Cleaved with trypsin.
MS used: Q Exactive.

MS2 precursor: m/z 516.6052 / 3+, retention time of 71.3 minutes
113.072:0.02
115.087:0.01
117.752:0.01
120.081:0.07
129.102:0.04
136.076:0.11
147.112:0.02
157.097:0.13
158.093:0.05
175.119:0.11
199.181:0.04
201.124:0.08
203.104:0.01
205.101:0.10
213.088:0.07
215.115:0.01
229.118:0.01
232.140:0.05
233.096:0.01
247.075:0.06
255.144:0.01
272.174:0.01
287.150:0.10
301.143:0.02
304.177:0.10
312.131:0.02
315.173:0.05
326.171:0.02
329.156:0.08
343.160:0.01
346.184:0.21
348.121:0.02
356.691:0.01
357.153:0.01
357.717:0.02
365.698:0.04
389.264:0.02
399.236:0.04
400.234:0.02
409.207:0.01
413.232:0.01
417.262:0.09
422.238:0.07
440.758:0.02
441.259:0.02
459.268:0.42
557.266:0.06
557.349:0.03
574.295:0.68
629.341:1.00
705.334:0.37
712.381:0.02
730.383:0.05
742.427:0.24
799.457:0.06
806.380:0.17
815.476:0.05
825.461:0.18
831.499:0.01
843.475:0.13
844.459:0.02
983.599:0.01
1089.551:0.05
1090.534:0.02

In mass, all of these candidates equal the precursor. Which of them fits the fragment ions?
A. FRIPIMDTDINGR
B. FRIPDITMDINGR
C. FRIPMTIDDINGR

FRIPDITMDINGR, option B. b and y ions matched to peaks: 8 for A, 15 for B and 8 for C.

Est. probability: 0.99
Assigned peaks: [(175.119, "y1"), (232.140, "y2"), (346.184, "y3"), (459.268, "y4"), (574.295, "y5"), (705.334, "y6"), (806.380, "y7"), (304.177, "b2"), (417.262, "b3"), (629.341, "b5"), (315.173, "b5²⁺"), (742.427, "b6"), (843.475, "b7"), (422.238, "b7²⁺"), (1089.551, "b9"), (158.093, "y1-NH3"), (215.115, "y2-NH3"), (329.156, "y3-NH3"), (441.259, "y4-H2O"), (557.266, "y5-NH3"), (287.150, "b2-NH3"), (400.234, "b3-NH3"), (825.461, "b7-H2O"), (413.232, "b7-H2O²⁺"), (389.264, "a3"), (815.476, "a7"), (201.124, "int DI-CO"), (205.101, "int TM-CO"), (213.088, "int PD"), (229.118, "int DI"), (233.096, "int TM"), (247.075, "int MD"), (326.171, "int IPD"), (343.160, "int DIN"), (348.121, "int TMD"), (120.081, "immonium F")]